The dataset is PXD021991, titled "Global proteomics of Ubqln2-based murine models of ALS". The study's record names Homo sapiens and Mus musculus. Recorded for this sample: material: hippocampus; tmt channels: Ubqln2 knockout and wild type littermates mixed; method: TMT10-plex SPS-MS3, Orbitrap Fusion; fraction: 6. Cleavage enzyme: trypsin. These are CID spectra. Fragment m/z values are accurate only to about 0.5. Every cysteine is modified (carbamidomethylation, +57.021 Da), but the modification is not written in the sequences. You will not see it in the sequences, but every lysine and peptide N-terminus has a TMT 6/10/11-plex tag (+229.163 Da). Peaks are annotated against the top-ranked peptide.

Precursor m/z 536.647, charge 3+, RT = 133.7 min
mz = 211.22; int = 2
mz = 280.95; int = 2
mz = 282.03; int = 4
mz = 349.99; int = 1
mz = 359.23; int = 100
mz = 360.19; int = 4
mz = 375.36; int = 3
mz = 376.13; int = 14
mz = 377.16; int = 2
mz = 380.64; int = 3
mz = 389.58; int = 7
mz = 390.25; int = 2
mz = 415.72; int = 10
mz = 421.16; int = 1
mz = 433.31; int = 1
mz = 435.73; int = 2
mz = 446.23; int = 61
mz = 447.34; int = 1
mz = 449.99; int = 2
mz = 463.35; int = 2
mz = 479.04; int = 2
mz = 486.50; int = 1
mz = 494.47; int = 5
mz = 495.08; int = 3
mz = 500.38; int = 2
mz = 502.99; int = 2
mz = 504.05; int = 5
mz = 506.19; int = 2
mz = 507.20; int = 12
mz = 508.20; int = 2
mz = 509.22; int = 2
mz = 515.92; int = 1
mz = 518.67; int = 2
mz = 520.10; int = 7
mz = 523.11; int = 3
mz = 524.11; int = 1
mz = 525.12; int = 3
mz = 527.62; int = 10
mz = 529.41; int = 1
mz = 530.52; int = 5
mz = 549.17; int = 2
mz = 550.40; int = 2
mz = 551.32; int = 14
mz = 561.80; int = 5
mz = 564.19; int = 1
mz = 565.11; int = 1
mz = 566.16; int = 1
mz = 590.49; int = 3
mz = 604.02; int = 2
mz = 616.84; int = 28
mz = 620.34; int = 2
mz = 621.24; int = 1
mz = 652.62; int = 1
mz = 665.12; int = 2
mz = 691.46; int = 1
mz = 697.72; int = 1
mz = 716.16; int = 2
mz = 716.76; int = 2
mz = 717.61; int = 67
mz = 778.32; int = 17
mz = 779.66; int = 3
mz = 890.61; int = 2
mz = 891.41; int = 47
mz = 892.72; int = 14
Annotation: y2 +MK = 507.20 | y3 +L = 620.34 | y4 +P = 717.61 | y5^2 +I = 415.72 | y7^2 +TI = 523.11 | b4 = 665.12 | b5 +I = 778.32 | b5^2 = 389.58 | b6 +I = 891.41 | b6^2 = 446.23 | b8^2 +PL = 551.32 | b9^2 +M = 616.84 | b5-H2O^2 = 380.64 | y4^2 or y1-NH3 = 359.23 | y1 or a2 = 376.13 | y2 13C = 508.20
Leading candidate: SSCTIIPLMK
Match probability: 0.99
Molecular formula: C65[13C]8H128N14[15N]2O19S2; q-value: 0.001; Residues the ladder does not order: S1-C3